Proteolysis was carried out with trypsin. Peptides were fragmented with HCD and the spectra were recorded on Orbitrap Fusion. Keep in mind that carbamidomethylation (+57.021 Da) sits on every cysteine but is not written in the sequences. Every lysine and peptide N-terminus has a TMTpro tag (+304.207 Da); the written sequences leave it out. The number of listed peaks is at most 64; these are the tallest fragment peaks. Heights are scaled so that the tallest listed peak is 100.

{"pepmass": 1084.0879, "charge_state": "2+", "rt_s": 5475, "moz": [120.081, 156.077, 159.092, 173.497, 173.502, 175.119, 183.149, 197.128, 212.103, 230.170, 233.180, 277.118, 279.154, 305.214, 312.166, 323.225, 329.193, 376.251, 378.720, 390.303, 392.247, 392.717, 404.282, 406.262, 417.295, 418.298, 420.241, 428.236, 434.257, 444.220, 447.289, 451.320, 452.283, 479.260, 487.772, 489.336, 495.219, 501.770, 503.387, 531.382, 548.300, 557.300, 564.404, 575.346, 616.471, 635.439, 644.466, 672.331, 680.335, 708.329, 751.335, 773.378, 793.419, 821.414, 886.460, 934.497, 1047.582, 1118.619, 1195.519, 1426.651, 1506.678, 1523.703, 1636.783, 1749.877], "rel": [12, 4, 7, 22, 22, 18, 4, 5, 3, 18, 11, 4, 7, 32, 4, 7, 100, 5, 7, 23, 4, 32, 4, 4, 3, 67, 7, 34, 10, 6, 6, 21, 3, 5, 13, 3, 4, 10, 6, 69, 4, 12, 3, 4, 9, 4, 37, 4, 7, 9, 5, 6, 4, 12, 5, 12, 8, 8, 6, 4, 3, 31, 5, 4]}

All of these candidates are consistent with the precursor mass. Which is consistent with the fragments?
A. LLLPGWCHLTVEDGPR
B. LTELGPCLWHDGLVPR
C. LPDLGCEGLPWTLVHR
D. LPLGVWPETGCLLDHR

The answer is LLLPGWCHLTVEDGPR, option A.

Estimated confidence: secure
What each peak is:
ion	m/z
immonium W	159.09
y1+	175.12
cleaved tag	305.21
y3-NH3+	312.17
y3+	329.19
a1+	390.30
b1+	418.30
y4+	444.22
a2+	503.39
b2+	531.38
a3+	616.47
b3+	644.47
y6+	672.33
internal PGWCHL	751.34
y7+	773.38
y8+	886.46
y12+	1426.65
y13-NH3+	1506.68
y13+	1523.70
y14+	1636.78
y15+	1749.88